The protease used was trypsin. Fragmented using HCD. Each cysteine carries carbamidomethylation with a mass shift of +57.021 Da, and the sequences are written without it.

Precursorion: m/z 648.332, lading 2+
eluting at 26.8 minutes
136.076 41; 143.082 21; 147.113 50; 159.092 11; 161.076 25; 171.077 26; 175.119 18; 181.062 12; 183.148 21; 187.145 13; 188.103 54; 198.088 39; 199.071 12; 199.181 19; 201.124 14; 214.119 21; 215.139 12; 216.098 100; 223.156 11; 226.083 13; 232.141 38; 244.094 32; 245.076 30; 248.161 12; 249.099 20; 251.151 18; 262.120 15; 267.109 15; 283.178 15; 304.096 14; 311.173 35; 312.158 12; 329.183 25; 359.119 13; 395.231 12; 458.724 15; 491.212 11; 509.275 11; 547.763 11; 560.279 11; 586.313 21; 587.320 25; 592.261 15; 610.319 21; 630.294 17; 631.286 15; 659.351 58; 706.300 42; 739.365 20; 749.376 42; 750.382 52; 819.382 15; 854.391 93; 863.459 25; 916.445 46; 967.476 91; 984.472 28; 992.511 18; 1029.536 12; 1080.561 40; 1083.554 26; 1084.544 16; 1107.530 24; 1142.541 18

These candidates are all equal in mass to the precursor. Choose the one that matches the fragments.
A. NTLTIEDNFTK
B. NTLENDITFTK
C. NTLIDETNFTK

C.

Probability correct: 99%
Fragment assignments: 216.098 (b2) | 854.391 (y7) | 967.476 (y8) | 188.103 (a2) | 147.113 (y1) | 1080.561 (y9) | 198.088 (b2-H2O) | 311.173 (b3-H2O) | 329.183 (b3) | 610.319 (y5) | 739.365 (y6) | 312.158 (b3-NH3) | 199.071 (b2-NH3) | 395.231 (y3) | 248.161 (y2) | 509.275 (y4)